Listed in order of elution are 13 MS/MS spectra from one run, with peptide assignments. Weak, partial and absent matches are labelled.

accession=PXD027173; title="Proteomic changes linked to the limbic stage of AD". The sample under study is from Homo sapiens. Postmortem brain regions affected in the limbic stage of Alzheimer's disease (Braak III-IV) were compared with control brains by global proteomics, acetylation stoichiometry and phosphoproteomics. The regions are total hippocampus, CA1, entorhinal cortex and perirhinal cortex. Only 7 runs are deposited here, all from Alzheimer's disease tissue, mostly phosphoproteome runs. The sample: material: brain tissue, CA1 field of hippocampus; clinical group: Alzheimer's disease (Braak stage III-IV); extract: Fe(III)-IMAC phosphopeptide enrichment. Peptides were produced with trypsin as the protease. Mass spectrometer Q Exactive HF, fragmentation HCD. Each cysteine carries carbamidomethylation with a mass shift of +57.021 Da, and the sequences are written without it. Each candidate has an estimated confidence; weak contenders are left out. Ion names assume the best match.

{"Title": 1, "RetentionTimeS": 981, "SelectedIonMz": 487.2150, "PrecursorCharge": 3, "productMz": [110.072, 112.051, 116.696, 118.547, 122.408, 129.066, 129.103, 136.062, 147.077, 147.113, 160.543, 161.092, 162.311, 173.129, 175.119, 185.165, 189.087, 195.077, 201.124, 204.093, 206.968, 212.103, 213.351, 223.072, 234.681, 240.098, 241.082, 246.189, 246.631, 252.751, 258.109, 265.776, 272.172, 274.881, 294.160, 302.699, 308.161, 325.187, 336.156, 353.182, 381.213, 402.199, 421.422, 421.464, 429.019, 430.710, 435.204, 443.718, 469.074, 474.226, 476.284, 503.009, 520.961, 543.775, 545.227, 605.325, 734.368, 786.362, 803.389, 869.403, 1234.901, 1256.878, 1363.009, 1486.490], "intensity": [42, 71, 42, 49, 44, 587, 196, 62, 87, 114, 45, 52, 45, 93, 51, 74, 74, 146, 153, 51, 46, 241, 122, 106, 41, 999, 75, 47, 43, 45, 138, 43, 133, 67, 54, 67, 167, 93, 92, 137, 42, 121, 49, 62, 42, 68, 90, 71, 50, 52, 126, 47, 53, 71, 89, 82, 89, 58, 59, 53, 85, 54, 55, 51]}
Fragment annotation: 129.10: y1-H2O, 147.11: y1, 240.10: b2-H2O, 241.08: b2-NH3, 258.11: b2, 294.16: y5-H2O++, 353.18: b3-H2O, 402.20: y7-H3PO4++, 476.28: y4, 545.23: y9++, 605.33: y5, 734.37: y6, 803.39: y7-H3PO4
First choice: EQLSTS[+79.9663]EENSKK - high

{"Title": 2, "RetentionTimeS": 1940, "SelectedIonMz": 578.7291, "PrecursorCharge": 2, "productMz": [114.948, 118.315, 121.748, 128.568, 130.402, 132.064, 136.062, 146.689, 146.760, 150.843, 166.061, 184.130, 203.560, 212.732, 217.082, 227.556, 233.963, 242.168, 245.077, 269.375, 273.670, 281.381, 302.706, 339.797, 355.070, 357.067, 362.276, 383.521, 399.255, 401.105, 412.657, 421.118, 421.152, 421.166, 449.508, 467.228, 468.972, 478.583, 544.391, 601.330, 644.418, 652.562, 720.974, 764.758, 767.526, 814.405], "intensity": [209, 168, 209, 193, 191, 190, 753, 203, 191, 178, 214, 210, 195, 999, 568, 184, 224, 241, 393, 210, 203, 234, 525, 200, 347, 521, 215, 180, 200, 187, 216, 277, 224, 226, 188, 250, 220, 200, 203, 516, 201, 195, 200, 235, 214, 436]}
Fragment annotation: 217.08: a2, 245.08: b2, 601.33: y5, 814.41: y8-H3PO4
First choice: DESGS[+79.9663]PESIR - low; alternatively DES[+79.9663]GSPESIR - very low
The peaks do not settle the modification site.

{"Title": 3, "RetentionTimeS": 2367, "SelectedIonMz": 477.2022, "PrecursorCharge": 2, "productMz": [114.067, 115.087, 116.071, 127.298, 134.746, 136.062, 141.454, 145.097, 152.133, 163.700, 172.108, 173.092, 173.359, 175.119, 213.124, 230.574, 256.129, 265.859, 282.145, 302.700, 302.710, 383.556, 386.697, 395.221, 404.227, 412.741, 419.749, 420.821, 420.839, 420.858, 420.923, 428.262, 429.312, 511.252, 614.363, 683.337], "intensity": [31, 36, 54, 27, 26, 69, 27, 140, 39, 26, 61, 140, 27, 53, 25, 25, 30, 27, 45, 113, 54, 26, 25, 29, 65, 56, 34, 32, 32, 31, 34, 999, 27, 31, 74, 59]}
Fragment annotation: 116.07: y1, 145.10: a2, 173.09: b2, 213.12: y2, 256.13: b3-H2O, 282.15: y3-H3PO4, 511.25: y6-H3PO4, 683.34: y8-H3PO4
First choice: TATAGTAS[+79.9663]PP - high

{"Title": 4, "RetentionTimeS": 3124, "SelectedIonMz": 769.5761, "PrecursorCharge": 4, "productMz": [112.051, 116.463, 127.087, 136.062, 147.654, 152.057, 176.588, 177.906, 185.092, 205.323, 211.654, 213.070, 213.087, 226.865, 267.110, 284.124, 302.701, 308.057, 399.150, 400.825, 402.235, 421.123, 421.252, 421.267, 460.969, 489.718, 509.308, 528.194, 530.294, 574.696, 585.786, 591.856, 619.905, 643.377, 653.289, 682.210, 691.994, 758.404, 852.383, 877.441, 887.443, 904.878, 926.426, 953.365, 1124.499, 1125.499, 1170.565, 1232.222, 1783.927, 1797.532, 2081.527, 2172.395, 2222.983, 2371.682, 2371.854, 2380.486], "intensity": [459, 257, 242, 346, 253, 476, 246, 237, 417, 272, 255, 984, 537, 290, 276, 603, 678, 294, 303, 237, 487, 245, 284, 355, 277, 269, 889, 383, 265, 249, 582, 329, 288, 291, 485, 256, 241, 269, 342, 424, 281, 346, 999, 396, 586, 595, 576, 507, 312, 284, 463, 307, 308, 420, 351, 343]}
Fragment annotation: 185.09: a2, 213.09: b2, 284.12: b3, 399.15: b4, 402.24: y4, 528.19: internal PGEED, 530.29: y5, 585.79: y11++, 643.38: y6, 758.40: y7, 887.44: y8, 953.37: b19++, 1170.57: y11
First choice: DPADASEAHES[+79.9663]SSRGEAGAPGEEDIQGPTK - very low; alternatively DPADASEAHESS[+79.9663]SRGEAGAPGEEDIQGPTK - very low; alternatively DPADAS[+79.9663]EAHESSSRGEAGAPGEEDIQGPTK - very low; alternatively DPADASEAHESSS[+79.9663]RGEAGAPGEEDIQGPTK - very low
The peaks do not settle the modification site.

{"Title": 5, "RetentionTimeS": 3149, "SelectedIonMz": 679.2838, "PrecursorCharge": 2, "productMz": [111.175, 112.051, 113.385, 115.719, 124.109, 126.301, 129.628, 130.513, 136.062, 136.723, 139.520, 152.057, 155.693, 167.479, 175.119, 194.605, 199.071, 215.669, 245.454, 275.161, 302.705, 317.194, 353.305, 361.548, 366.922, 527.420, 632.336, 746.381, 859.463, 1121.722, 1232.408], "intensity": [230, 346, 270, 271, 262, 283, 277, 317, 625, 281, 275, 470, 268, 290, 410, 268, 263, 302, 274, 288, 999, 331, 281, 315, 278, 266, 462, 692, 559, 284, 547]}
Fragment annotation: 175.12: y1, 317.19: y3, 632.34: y6, 746.38: y7, 859.46: y8
First choice: S[+79.9663]DSELNSEVAAR - moderate; alternatively SDS[+79.9663]ELNSEVAAR - very low
The peaks do not settle the modification site.

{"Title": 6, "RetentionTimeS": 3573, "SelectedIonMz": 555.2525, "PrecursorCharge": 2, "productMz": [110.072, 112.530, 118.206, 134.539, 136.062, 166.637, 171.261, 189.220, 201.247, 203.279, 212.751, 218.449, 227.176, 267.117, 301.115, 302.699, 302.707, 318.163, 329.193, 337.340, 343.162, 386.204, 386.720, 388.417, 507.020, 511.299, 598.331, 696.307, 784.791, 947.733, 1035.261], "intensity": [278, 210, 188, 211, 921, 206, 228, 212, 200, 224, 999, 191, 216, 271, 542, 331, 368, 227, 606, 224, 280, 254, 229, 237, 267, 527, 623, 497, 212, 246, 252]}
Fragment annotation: 301.12: b4, 329.19: y3, 343.16: internal GGDL, 511.30: y5-H3PO4, 598.33: y6-H3PO4, 696.31: y6
First choice: AGGDLSLS[+79.9663]PGR - high

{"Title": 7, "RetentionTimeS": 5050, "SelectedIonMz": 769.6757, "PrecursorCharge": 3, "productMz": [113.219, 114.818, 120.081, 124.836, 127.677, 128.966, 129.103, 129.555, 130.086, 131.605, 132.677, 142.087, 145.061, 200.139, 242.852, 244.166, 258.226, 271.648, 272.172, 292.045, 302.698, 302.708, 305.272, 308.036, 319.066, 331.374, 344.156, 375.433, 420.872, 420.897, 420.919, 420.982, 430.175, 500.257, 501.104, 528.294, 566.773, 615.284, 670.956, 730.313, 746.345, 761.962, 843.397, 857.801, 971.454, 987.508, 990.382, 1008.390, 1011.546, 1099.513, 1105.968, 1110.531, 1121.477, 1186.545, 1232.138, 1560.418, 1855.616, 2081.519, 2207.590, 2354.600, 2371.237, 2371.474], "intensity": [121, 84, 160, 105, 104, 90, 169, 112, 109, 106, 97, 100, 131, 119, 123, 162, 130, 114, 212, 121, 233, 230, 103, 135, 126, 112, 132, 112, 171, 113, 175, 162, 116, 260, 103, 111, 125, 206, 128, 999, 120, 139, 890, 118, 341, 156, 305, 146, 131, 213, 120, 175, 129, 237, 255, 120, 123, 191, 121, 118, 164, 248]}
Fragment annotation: 120.08: imm. F, 145.06: internal SG, 200.14: a2, 272.17: y2, 344.16: internal SGAQ, 500.26: y4, 615.28: y5, 730.31: y6, 843.40: y7, 971.45: y8, 990.38: b8-H2O, 1008.39: b8, 1099.51: y10, 1110.53: b10-H3PO4, 1121.48: b9, 1186.55: y11
First choice: NLHQS[+79.9663]NFSLSGAQIDDNNPR - high

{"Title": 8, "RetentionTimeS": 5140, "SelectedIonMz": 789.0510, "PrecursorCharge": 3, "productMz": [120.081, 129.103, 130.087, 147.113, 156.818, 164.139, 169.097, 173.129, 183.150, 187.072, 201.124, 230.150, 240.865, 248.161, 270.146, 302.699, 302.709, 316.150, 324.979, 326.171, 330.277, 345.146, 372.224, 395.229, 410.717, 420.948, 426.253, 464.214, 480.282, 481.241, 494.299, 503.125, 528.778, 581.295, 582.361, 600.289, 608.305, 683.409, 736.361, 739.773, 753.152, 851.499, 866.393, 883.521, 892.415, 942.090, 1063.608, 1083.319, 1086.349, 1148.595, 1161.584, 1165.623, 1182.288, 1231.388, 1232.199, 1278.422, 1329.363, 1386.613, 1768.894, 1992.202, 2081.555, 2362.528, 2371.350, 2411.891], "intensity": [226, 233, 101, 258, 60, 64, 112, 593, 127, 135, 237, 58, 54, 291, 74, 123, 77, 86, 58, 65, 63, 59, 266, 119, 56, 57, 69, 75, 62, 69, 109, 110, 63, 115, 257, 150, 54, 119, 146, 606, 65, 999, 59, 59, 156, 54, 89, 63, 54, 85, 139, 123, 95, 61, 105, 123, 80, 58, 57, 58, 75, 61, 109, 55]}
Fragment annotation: 129.10: y1-H2O, 130.09: y1-NH3, 147.11: y1, 270.15: internal PAT, 326.17: internal PID, 372.22: y3, 426.25: y8++, 480.28: internal PATPL, 481.24: internal PPSAQ, 582.36: y5, 608.31: b7, 683.41: y6, 736.36: b8, 851.50: y8, 892.42: b10-H3PO4, 1148.60: y11-NH3, 1165.62: y11
First choice: TPGPPSAQSS[+79.9663]PIDAQPATPLPQK - moderate; alternatively TPGPPSAQS[+79.9663]SPIDAQPATPLPQK - very low
The peaks do not settle the modification site.

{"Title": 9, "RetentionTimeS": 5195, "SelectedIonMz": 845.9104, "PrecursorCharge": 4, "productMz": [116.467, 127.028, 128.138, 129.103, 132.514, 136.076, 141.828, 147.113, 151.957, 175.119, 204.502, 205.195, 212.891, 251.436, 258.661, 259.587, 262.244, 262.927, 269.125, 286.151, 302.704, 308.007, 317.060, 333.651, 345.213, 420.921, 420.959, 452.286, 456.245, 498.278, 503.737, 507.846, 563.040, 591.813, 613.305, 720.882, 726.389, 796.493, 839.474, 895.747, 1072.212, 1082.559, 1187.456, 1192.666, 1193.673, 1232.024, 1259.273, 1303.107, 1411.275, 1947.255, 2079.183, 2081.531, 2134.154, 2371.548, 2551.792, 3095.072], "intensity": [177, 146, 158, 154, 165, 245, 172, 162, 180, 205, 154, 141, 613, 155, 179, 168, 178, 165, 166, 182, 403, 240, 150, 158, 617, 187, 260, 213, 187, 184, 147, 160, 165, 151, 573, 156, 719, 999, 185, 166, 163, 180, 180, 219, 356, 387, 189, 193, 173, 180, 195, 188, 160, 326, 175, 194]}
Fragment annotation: 129.10: y1-H2O, 147.11: y1, 269.13: internal PGGG, 345.21: y3, 452.29: internal QPLL, 456.25: y4-NH3, 498.28: b6, 613.31: b7, 726.39: b8, 796.49: y7, 839.47: b9, 1082.56: b12-H3PO4, 1192.67: y12
First choice: RGAAAADLLSSS[+79.9663]PESQHGGTQSPGGGQPLLQPTK - very low; alternatively RGAAAADLLS[+79.9663]SSPESQHGGTQSPGGGQPLLQPTK - very low; alternatively RGAAAADLLSS[+79.9663]SPESQHGGTQSPGGGQPLLQPTK - very low; alternatively RGAAAADLLSSSPESQHGGTQS[+79.9663]PGGGQPLLQPTK - very low
The peaks do not settle the modification site.

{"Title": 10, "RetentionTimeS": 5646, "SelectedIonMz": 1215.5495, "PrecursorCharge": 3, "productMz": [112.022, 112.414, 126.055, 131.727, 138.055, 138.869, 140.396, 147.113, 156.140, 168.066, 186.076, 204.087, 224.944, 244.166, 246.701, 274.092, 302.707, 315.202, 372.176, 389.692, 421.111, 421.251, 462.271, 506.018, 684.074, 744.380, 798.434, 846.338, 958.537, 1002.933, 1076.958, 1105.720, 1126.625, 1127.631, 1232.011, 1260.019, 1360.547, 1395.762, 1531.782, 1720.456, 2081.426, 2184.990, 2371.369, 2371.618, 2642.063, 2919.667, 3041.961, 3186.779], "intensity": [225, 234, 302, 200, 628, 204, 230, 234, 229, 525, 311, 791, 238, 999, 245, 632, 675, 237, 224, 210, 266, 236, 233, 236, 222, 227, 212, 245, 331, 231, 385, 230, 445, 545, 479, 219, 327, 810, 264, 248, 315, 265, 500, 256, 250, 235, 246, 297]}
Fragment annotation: 147.11: y1, 244.17: y2, 315.20: y3, 462.27: y4, 958.54: y9, 1126.63: y11, 1127.63: y11 isotope, 1260.02: b23++, 1360.55: b12, 1395.76: y14
First choice: VEDATEREEEGDEGGQTHLS[+79.9663]PTAPAPSAQLFAPK - low

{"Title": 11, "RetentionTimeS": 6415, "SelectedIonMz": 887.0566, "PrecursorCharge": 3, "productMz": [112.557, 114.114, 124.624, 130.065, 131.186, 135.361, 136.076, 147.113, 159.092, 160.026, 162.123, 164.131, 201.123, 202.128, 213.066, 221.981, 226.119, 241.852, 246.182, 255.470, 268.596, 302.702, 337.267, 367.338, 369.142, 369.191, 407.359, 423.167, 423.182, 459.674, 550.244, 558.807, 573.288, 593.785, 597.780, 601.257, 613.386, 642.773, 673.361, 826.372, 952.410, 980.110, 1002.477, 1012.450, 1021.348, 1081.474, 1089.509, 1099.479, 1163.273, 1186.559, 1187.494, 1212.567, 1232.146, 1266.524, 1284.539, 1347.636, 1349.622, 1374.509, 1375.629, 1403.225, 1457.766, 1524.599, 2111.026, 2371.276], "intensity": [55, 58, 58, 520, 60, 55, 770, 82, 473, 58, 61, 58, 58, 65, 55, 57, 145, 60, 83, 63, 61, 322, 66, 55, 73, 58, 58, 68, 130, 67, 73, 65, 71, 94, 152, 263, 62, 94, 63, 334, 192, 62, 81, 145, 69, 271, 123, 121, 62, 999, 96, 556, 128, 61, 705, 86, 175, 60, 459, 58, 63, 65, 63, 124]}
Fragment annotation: 136.08: imm. Y, 147.11: y1, 159.09: imm. W, 201.12: internal SL, 226.12: internal PQ, 246.18: y2, 550.24: b9++, 573.29: y5-H3PO4, 593.79: y11-H3PO4++, 597.78: b10-H2O++, 601.26: b5, 642.77: y11++, 826.37: b7, 1002.48: y9-H3PO4, 1012.45: b8, 1081.47: b9-H2O, 1089.51: y10-H3PO4, 1099.48: b9, 1186.56: y11-H3PO4, 1187.49: y10, 1212.57: b10, 1266.52: y11-H2O, 1284.54: y11, 1347.64: a11, 1349.62: y12-H3PO4, 1375.63: b11
First choice: ERADEPQWSLYPSDSQVS[+79.9663]EEVK - moderate; alternatively ERADEPQWSLYPSDS[+79.9663]QVSEEVK - very low
The peaks do not settle the modification site.

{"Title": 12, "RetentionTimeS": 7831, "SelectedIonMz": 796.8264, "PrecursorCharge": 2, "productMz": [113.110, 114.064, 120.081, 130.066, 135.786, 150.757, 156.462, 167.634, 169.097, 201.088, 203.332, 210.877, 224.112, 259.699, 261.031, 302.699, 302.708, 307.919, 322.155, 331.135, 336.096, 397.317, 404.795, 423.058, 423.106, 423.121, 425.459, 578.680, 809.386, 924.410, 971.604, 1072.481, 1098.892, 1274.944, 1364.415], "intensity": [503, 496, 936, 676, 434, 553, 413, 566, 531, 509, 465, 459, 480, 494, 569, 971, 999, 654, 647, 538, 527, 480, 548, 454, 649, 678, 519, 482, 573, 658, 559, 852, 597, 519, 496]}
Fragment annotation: 120.08: imm. F, 169.10: b2, 322.16: y2, 336.10: b3, 809.39: y7, 924.41: y8
First choice: APS[+79.9663]WFDTGLSEM[+15.9949]R - high

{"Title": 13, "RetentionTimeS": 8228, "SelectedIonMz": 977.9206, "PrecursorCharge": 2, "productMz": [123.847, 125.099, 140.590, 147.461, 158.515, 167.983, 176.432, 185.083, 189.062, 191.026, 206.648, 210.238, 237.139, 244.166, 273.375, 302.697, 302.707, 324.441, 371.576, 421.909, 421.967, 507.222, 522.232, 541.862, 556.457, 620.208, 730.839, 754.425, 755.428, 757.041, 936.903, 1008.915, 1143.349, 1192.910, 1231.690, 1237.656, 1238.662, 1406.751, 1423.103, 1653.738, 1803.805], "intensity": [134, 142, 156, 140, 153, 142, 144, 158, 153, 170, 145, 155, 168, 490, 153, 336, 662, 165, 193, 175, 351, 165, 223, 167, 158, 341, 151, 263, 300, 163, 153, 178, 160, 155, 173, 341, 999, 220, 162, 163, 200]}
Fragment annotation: 244.17: y2, 620.21: b7-H3PO4, 754.43: y6, 1237.66: y11
First choice: S[+79.9663]GSAS[+79.9663]PAPGDTLPWNLPK - low; alternatively SGS[+79.9663]AS[+79.9663]PAPGDTLPWNLPK - very low
The peaks do not settle the modification site.